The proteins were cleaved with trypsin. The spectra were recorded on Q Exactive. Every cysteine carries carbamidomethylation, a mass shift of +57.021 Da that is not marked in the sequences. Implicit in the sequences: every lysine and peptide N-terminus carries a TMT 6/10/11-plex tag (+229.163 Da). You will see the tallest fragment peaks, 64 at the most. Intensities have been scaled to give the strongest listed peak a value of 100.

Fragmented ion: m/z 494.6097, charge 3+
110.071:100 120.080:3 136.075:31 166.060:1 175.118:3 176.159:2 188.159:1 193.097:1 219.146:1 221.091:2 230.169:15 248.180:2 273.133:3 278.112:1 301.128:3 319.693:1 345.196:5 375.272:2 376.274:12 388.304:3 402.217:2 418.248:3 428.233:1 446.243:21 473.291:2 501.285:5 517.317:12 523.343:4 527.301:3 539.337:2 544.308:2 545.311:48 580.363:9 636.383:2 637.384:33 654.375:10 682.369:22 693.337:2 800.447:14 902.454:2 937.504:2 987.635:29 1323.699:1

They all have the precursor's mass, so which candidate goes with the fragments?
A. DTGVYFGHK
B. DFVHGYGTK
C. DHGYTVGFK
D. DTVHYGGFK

D: DTVHYGGFK.

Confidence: 0.99
Matched peaks: 110.071: immonium H, 545.311: b3, 637.384: y4, 136.075: immonium Y, 682.369: b4, 446.243: b2, 230.169: intact tag, 800.447: y5, 376.274: y1, 517.317: a3, 654.375: a4, 580.363: y3, 345.196: b1, 523.343: y2, 527.301: b3-H2O, 273.133: internal-HY-CO, 418.248: a2, 120.080: immonium F, 301.128: internal-HY, 902.454: b6, 221.091: internal-YG, 937.504: y6, 428.233: b2-H2O, 193.097: internal-YG-CO, 278.112: internal-YGG